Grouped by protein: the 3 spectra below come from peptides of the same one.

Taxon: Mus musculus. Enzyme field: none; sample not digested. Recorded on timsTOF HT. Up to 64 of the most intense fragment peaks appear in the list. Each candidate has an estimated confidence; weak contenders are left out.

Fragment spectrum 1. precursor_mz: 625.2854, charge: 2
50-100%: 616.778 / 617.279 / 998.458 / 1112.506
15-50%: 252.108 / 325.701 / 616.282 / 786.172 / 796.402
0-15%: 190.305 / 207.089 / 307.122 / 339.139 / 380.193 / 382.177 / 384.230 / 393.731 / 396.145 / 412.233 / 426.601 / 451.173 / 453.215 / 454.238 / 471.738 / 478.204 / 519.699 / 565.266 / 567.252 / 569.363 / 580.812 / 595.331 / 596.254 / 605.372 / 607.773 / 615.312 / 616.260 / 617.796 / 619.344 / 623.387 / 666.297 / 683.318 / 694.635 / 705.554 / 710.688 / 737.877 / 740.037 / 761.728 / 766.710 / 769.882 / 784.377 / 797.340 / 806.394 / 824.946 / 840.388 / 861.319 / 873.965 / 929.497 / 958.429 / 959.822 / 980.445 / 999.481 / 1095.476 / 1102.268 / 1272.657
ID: HNSDLTEFMR
Conf.: 0.99
Annotation:
| m/z | ion |
|---|---|
| 617.279 | p-17^2+i |
| 998.458 | y8 |
| 616.778 | p-17^2 |
| 1112.506 | y9 |
| 252.108 | b2 |
| 796.402 | y6 |
| 616.282 | p-18^2 |
| 980.445 | y8-18 |
| 797.340 | b7 |
| 1095.476 | y9-17 |
| 567.252 | b5 |
| 666.297 | y5-17 |
| 339.139 | b3 |
| 683.318 | y5 |

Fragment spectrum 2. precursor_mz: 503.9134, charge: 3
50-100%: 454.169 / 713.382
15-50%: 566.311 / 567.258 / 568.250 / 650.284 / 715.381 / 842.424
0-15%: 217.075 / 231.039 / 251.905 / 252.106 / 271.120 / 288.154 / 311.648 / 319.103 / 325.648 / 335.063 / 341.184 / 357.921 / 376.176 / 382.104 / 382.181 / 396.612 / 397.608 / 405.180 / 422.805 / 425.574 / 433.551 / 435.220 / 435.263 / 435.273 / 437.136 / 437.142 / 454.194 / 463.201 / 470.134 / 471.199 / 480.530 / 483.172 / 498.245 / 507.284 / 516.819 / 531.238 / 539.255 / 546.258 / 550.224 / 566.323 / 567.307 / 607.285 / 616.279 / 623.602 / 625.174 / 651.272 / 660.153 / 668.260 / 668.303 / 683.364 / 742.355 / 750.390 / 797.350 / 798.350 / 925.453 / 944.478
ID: HNSDLTEFMRLF
Conf.: 0.99
Annotation:
| m/z | ion |
|---|---|
| 454.169 | b4 |
| 713.382 | y5 |
| 567.258 | b5 |
| 566.311 | y4 |
| 842.424 | y6 |
| 650.284 | b6-18 |
| 539.255 | a5 |
| 607.285 | b10-18^2 |
| 668.303 | b6 |
| 798.350 | b7+i |
| 797.350 | b7 |
| 252.106 | b2 |
| 925.453 | y7-18 |
| 651.272 | b6-17 |
| 437.142 | b4-17 |
| 435.273 | y3 |
| 435.220 | int FMR |
| 616.279 | b10^2 |
| 550.224 | b5-17 |
| 325.648 | b6-18^2 |

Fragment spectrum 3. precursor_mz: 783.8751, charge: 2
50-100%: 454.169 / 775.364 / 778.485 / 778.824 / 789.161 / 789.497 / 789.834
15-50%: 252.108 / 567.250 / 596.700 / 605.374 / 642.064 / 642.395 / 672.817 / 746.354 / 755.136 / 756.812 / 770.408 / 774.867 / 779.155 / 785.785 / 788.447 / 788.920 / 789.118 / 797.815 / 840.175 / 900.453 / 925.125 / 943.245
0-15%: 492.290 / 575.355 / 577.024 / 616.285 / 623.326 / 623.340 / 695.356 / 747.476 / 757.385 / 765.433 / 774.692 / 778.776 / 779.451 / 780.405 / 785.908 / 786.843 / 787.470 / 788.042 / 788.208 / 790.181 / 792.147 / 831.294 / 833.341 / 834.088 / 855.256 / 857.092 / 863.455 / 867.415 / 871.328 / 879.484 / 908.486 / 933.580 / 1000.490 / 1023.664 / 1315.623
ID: HNSDLTEFMRLFG
Conf.: 0.99
Annotation:
| m/z | ion |
|---|---|
| 775.364 | p-17^2 |
| 454.169 | b4 |
| 774.867 | p-18^2 |
| 746.354 | b12^2 |
| 252.108 | b2 |
| 567.250 | b5 |
| 770.408 | y6 |
| 672.817 | b11^2 |
| 616.285 | b10^2 |
| 623.340 | y5 |
| 1315.623 | y11 |
| 1000.490 | y8 |
| 492.290 | y4 |

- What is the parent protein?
  Tripeptidyl-peptidase 1 (Tpp1, O89023).

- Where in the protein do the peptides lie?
  HNSDLTEFMR (235-244), HNSDLTEFMRLF (235-246), HNSDLTEFMRLFG (235-247).

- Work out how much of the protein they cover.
  Of the 562 residues in the protein, the peptides cover 13, or 2%.